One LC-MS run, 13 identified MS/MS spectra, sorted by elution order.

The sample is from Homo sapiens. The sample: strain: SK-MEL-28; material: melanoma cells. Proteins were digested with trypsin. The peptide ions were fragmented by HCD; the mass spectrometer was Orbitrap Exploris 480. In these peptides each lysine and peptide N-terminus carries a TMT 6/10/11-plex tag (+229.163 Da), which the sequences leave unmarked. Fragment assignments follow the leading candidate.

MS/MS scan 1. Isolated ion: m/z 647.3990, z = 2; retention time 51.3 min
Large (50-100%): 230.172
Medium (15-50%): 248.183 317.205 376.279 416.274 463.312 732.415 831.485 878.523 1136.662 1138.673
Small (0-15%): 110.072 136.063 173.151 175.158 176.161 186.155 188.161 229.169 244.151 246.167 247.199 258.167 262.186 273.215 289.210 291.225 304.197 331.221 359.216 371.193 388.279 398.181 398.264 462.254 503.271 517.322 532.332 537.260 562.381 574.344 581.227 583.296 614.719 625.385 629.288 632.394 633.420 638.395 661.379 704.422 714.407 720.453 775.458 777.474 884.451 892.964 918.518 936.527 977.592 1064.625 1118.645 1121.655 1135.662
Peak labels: 230.17 = whole tag, 289.21 = a1, 317.21 = b1, 376.28 = y1, 388.28 = a2, 398.26 = b2-H2O, 416.27 = b2, 463.31 = y2, 517.32 = b3, 562.38 = y3, 574.34 = b4, 633.42 = y4, 638.40 = precursor-H2O++, 661.38 = b5, 704.42 = a6, 714.41 = b6-H2O, 720.45 = y5, 732.42 = b6, 777.47 = y6, 831.49 = b7, 878.52 = y7, 918.52 = b8, 977.59 = y8
Proposed peptides:
  SVTGSAVSK (confidence 99%)
Theoretical neutral mass: 1292.7706 Da; Intensity explained: 53%; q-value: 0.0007; Source protein: Phosphatidylinositol-binding clathrin assembly protein (PICALM, Q13492); Observed mass: 1292.783 Da

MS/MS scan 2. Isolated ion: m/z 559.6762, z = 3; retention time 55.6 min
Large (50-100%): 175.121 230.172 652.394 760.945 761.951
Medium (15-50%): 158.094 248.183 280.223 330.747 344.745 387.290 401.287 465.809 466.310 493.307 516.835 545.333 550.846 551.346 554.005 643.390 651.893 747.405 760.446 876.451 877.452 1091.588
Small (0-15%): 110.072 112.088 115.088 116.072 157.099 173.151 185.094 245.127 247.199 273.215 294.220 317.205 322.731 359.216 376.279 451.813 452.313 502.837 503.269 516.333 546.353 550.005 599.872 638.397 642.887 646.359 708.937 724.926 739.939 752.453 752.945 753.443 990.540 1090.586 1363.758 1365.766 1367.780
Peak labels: 112.09 = R-NH3 immonium, 158.09 = y1-NH3, 175.12 = y1, 230.17 = whole tag, 245.13 = y2-NH3, 294.22 = b1++, 344.75 = b2++, 401.29 = b3++, 465.81 = b4++, 466.31 = b4++ iso1, 516.33 = b5++, 516.84 = b5++ iso1, 550.85 = b6-H2O++, 551.35 = b6-H2O++ iso1, 642.89 = b8-H2O++, 646.36 = y6, 651.89 = b8++, 747.41 = y7, 876.45 = y8, 1090.59 = y10
Proposed peptides:
  KTIETSPSLSR (confidence 99%)
Theoretical neutral mass: 1675.9874 Da; Intensity explained: 34%; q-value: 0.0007; Source protein: Fanconi anemia group I protein (FANCI, Q9NVI1); Observed mass: 1676.007 Da

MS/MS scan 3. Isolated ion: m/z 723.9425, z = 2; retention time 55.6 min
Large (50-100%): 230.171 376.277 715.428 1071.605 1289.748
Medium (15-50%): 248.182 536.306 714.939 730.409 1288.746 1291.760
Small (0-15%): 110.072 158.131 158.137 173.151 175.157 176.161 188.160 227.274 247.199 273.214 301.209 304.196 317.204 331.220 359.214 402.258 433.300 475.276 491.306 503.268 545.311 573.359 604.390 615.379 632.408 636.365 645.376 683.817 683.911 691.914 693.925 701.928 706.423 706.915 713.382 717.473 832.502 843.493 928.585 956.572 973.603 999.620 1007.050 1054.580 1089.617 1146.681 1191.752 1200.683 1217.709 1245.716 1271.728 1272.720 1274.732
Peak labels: 230.17 = whole tag, 273.21 = a1, 301.21 = b1, 376.28 = y1, 402.26 = b2, 491.31 = y2, 536.31 = b8++, 604.39 = y3, 615.38 = b4, 713.38 = b5-NH3, 714.94 = precursor-H2O++, 715.43 = precursor-NH3++, 717.47 = y4, 730.41 = b5, 832.50 = y5, 843.49 = b6, 928.59 = a7, 956.57 = b7, 1054.58 = b8-NH3, 1071.61 = b8, 1146.68 = y8
Proposed peptides:
  ATGRDIIDK (confidence 99%)
Theoretical neutral mass: 1445.8608 Da; Intensity explained: 55%; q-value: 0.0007; Source protein: Unconventional myosin-Id (MYO1D, O94832); Observed mass: 1445.870 Da

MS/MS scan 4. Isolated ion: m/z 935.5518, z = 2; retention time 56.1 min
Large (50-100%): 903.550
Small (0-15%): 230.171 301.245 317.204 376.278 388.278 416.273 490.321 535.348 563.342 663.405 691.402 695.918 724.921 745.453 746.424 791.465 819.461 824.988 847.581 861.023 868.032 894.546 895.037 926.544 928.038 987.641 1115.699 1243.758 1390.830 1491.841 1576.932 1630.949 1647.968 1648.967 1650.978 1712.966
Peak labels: 230.17 = whole tag, 317.20 = b1, 376.28 = y1, 388.28 = a2, 416.27 = b2, 490.32 = y2, 535.35 = a3, 563.34 = b3, 663.41 = a4, 691.40 = b4, 791.47 = a5, 819.46 = b5, 847.58 = y3, 903.55 = precursor-CH4SO++, 926.54 = precursor-H2O++, 987.64 = y5-CH4SO, 1115.70 = y6-CH4SO, 1243.76 = y7-CH4SO, 1390.83 = y8-CH4SO
Proposed peptides:
  SVFQQGM(ox)KNK (confidence 90%)
Theoretical neutral mass: 1869.0751 Da; Intensity explained: 76%; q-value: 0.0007; Observed mass: 1869.089 Da

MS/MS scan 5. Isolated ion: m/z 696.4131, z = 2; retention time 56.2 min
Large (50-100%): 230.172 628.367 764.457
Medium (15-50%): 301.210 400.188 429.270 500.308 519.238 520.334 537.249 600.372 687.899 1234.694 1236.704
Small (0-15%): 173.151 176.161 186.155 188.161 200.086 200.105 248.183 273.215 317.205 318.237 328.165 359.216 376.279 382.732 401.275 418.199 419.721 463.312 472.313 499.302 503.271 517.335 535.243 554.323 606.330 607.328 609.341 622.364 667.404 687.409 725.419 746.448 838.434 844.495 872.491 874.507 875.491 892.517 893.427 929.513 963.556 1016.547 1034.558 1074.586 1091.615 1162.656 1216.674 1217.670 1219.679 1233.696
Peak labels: 200.11 = int(QA), 230.17 = whole tag, 273.22 = a1, 301.21 = b1, 328.17 = int(QAQ), 376.28 = y1, 382.73 = y5++, 401.28 = a2, 429.27 = b2, 463.31 = y2, 472.31 = a3, 500.31 = b3, 520.33 = y3, 600.37 = a4, 628.37 = b4, 667.40 = y4, 687.41 = precursor-H2O++, 687.90 = precursor-NH3++, 725.42 = b5, 746.45 = y5-H2O, 764.46 = y5, 844.50 = a6, 872.49 = b6, 874.51 = y6-H2O, 875.49 = y6-NH3, 892.52 = y6, 929.51 = b7, 963.56 = y7, 1016.55 = b8, 1074.59 = y8-NH3, 1091.62 = y8
Proposed peptides:
  AQAQPFGSK (confidence 99%)
Theoretical neutral mass: 1390.7974 Da; Intensity explained: 67%; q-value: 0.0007; Source protein: Melanophilin (MLPH, Q9BV36); Observed mass: 1390.812 Da

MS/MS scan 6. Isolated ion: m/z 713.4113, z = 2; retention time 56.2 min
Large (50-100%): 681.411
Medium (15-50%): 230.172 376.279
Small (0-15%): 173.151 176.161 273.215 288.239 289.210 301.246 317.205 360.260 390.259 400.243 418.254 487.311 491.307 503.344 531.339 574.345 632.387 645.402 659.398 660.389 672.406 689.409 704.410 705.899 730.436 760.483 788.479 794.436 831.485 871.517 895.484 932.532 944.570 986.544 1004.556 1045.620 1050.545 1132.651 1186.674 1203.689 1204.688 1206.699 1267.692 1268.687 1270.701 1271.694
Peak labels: 230.17 = whole tag, 289.21 = a1, 317.21 = b1, 376.28 = y1, 390.26 = a2, 400.24 = b2-H2O, 418.25 = b2, 491.31 = y2, 503.34 = a3, 531.34 = b3, 574.35 = y3-CH4SO, 632.39 = b4, 681.41 = precursor-CH4SO++, 689.41 = b5, 704.41 = precursor-H2O++, 730.44 = y5-CH4SO, 760.48 = a6, 788.48 = b6, 794.44 = y5, 831.49 = y6-CH4SO, 871.52 = b7-CH4SO, 895.48 = y6, 944.57 = y7-CH4SO, 986.54 = b8-CH4SO, 1045.62 = y8-CH4SO, 1050.55 = b8
Proposed peptides:
  STITGVM(ox)DK (confidence 99%)
Theoretical neutral mass: 1424.7951 Da; Intensity explained: 80%; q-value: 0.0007; Source protein: Perilipin-2 (PLIN2, Q99541); Observed mass: 1424.808 Da

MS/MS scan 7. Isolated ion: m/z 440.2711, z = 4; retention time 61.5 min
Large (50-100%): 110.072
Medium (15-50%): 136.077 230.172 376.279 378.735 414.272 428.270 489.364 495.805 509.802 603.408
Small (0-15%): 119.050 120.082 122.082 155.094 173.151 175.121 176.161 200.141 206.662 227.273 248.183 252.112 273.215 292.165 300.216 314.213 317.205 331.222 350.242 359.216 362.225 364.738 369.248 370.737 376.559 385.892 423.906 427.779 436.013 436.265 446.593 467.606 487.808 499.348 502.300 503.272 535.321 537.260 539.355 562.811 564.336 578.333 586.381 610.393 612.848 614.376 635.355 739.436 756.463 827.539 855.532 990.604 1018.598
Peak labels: 110.07 = H immonium, 136.08 = Y immonium, 230.17 = whole tag, 252.11 = int(HN), 314.21 = b4++, 362.23 = y4-NH3++, 370.74 = y4++, 376.28 = y1, 378.74 = b5++, 385.89 = b8+++, 423.91 = b9+++, 428.27 = b6++, 436.01 = precursor-NH3++++, 436.27 = precursor-NH3++++ iso1, 489.36 = y2, 509.80 = b7++, 539.36 = b3-NH3, 578.33 = b8++, 586.38 = y3-NH3, 603.41 = y3, 610.39 = b4-NH3, 635.36 = b9++, 739.44 = b5-NH3, 756.46 = b5, 827.54 = a6, 855.53 = b6, 990.60 = a7, 1018.60 = b7
Proposed peptides:
  RIGAEVYHNLK (confidence 99%)
Theoretical neutral mass: 1757.0354 Da; Intensity explained: 75%; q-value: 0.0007; Source protein: Alpha-enolase (ENO1, P06733); Observed mass: 1757.055 Da

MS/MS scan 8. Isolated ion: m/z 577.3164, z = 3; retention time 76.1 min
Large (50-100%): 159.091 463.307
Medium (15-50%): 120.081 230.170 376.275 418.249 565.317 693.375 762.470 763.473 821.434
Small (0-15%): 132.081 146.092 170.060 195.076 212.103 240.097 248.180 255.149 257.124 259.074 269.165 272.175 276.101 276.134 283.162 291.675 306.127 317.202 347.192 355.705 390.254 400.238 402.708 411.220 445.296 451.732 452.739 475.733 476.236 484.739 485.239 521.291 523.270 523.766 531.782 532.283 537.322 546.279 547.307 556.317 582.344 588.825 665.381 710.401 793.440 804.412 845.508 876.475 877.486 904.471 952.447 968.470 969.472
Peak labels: 120.08 = F immonium, 159.09 = W immonium, 230.17 = whole tag, 257.12 = int(QQ), 276.10 = int(QM(ox)), 276.13 = int(FQ), 317.20 = b1, 376.28 = y1, 390.25 = a2, 400.24 = b2-H2O, 418.25 = b2, 445.30 = y2-H2O, 463.31 = y2, 537.32 = a3, 547.31 = b3-H2O, 565.32 = b3, 665.38 = a4, 693.38 = b4, 762.47 = y4, 793.44 = a5, 804.41 = b5-NH3, 821.43 = b5, 845.51 = y5-CH4SO, 904.47 = b6-CH4SO, 968.47 = b6
Proposed peptides:
  STFQQM(ox)WISK (confidence 99%)
Theoretical neutral mass: 1728.9275 Da; Intensity explained: 71%; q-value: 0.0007; Observed mass: 1728.927 Da

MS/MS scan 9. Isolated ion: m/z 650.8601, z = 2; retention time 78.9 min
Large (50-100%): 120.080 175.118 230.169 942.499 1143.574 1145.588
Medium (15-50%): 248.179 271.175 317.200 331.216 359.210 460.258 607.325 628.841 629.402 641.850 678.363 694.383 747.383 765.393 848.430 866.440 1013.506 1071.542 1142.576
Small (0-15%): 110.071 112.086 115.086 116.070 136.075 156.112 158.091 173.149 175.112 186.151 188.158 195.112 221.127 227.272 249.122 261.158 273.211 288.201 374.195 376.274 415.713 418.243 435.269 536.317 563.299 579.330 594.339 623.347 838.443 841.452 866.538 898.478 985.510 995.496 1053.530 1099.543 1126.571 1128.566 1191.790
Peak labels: 112.09 = R-NH3 immonium, 120.08 = F immonium, 158.09 = y1-NH3, 175.12 = y1, 221.13 = int(TF-CO), 230.17 = whole tag, 249.12 = int(TF), 261.16 = int(FL), 271.18 = y2-NH3, 288.20 = y2, 331.22 = a1, 359.21 = b1, 418.24 = y3-NH3, 435.27 = y3, 460.26 = b2, 536.32 = y4, 579.33 = a3, 607.33 = b3, 623.35 = y5, 641.85 = precursor-H2O++, 678.36 = b4, 694.38 = y6, 747.38 = b5-H2O, 765.39 = b5, 838.44 = a6, 841.45 = y7, 848.43 = b6-H2O, 866.44 = b6, 942.50 = y8, 985.51 = a7, 995.50 = b7-H2O, 1013.51 = b7
Proposed peptides:
  ETFASTFLR (confidence 99%)
Theoretical neutral mass: 1299.7026 Da; Intensity explained: 61%; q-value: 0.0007; Source protein: PRELI domain-containing protein 2 (PRELID2, Q8N945); Observed mass: 1299.706 Da

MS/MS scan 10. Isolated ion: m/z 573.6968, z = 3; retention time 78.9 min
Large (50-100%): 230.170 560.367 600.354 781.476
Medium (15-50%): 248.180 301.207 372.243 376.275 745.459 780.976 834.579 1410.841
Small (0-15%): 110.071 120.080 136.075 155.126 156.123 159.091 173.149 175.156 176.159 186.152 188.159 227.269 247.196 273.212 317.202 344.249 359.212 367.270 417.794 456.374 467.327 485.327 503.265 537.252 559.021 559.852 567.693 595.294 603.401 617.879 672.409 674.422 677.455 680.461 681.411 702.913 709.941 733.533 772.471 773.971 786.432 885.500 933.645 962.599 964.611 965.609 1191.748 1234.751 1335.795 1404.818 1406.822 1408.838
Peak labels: 159.09 = W immonium, 230.17 = whole tag, 273.21 = a1, 301.21 = b1, 344.25 = a2, 367.27 = y2++, 372.24 = b2, 376.28 = y1, 417.79 = y3++, 467.33 = y4++, 485.33 = b3, 560.37 = y5++, 567.69 = precursor-H2O+++, 600.35 = b4, 617.88 = y6++, 672.41 = b8++, 674.42 = y7++, 709.94 = y8++, 733.53 = y2, 786.43 = b5, 834.58 = y3, 885.50 = b6, 933.65 = y4, 1234.75 = y6
Proposed peptides:
  AALDWVTKK (confidence 99%)
Theoretical neutral mass: 1718.0699 Da; Intensity explained: 52%; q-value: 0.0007; Source protein: WD repeat-containing protein 46 (WDR46, O15213); Observed mass: 1718.069 Da

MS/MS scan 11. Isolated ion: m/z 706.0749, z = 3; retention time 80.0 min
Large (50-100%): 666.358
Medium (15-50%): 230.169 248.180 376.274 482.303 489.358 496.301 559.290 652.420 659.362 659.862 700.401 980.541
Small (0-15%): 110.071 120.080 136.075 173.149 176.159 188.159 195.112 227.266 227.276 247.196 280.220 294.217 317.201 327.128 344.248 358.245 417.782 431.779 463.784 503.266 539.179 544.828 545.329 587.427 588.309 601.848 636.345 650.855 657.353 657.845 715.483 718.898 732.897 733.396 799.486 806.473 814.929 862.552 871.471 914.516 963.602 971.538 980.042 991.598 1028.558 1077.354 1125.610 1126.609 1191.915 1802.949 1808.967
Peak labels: 120.08 = F immonium, 136.08 = Y immonium, 230.17 = whole tag, 294.22 = b1++, 327.13 = int(PND), 358.25 = b2++, 376.27 = y1, 431.78 = b3++, 489.36 = y2, 496.30 = b4++, 544.83 = b5++, 545.33 = b5++ iso1, 587.43 = b1, 601.85 = b6++, 652.42 = y3, 659.36 = b7++, 659.86 = b7++ iso1, 700.40 = precursor-NH3+++, 715.48 = b2, 732.90 = b8++, 733.40 = b8++ iso1, 799.49 = y4, 862.55 = b3, 914.52 = y5, 963.60 = a4, 991.60 = b4, 1028.56 = y6, 1125.61 = y7, 1126.61 = y7 iso1
Proposed peptides:
  KQFEPNDFYLK (confidence 99%)
Theoretical neutral mass: 2115.1973 Da; Intensity explained: 52%; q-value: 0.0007; Source protein: Activity-dependent neuroprotector homeobox protein (ADNP, Q9H2P0); Observed mass: 2115.203 Da

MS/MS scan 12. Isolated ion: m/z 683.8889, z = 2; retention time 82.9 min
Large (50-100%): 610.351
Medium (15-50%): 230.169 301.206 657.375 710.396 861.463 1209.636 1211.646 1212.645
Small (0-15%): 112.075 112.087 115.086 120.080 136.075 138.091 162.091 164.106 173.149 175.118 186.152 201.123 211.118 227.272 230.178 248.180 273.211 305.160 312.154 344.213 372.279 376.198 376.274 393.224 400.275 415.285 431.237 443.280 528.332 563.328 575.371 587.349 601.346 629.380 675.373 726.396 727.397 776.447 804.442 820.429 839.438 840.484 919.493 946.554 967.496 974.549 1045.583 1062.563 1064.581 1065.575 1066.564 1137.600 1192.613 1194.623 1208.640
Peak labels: 112.09 = R-NH3 immonium, 120.08 = F immonium, 230.17 = whole tag, 273.21 = a1, 301.21 = b1, 305.16 = y2-NH3, 372.28 = a2, 376.20 = y3-NH3, 393.22 = y3, 400.28 = b2, 528.33 = b3, 563.33 = y5, 601.35 = b9++, 629.38 = a4, 657.38 = b4, 675.37 = precursor-NH3++, 710.40 = y6, 776.45 = a5, 804.44 = b5, 839.44 = y7, 861.46 = b6, 946.55 = a7, 967.50 = y8, 974.55 = b7, 1045.58 = b8, 1066.56 = y9
Proposed peptides:
  AVQEFGLARF (confidence 99%)
Theoretical neutral mass: 1365.7608 Da; Intensity explained: 45%; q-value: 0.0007; Source protein: PRELI domain-containing protein 1, mitochondrial (PRELID1, Q9Y255); Observed mass: 1365.763 Da

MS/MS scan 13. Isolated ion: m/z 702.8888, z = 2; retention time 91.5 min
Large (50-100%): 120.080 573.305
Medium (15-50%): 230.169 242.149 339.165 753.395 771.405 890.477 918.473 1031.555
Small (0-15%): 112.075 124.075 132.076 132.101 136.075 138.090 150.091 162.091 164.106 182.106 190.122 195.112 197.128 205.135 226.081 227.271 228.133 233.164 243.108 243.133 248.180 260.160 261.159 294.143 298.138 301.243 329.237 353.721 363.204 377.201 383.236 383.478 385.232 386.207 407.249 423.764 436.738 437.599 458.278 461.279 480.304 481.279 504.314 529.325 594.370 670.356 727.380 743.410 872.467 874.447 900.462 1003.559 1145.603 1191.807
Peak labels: 120.08 = F immonium, 132.10 = y1, 228.13 = int(LN), 230.17 = whole tag, 233.16 = int(FL-CO), 242.15 = y2-H2O, 243.11 = int(NQ), 243.13 = y2-NH3, 260.16 = y2, 261.16 = int(FL), 301.24 = a1, 329.24 = b1, 458.28 = b2, 573.31 = b3, 670.36 = b4, 743.41 = a5, 753.40 = b5-H2O, 771.41 = b5, 890.48 = a6, 900.46 = b6-H2O, 918.47 = b6, 1003.56 = a7, 1031.56 = b7, 1145.60 = b8
Proposed peptides:
  VEDPTFLNQL (confidence 99%)
Theoretical neutral mass: 1403.7499 Da; Intensity explained: 67%; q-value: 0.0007; Source protein: Cytoplasmic dynein 1 heavy chain 1 (DYNC1H1, Q14204); Observed mass: 1403.763 Da